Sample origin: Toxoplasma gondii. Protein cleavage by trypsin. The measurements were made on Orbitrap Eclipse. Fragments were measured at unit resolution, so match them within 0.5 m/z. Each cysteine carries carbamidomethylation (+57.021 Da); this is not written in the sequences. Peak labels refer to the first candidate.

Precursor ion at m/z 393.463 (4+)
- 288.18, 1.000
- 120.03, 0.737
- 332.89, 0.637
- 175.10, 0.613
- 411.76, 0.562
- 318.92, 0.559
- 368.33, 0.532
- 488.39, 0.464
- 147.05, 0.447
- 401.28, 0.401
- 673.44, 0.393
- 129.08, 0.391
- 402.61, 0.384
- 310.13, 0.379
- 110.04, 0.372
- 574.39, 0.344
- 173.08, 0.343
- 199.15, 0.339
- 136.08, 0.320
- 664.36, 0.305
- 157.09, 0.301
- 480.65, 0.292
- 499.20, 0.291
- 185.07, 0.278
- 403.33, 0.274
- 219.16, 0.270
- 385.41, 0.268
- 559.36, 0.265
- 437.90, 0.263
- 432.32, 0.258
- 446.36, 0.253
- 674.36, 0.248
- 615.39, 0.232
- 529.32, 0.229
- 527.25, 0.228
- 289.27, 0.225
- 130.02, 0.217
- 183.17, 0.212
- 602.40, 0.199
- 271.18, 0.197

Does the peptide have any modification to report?
No, there is none to report.

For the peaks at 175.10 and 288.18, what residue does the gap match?
A residue mass of 113.08, that of leucine or isoleucine (L/I), matches the observed gap of 113.08.

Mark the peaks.
175.10 y1 +R
288.18 y2 +L
401.28 y3 +L
488.39 y4 +S
527.25 b4
664.36 b5 +H
368.33 b6^2 +A
411.76 b7^2 +S
157.09 y1-H2O
271.18 y2-NH3
446.36 b8-H2O^2
332.89 b5^2 or b9^3
499.20 b9^2 or a4
110.04 Imm-H

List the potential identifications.
QRELHASSSSSLLR
Probability correct: 0.99

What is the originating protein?
NADPH--hemoprotein reductase (TGME49_219630, S8G8K4), residues 207 to 220.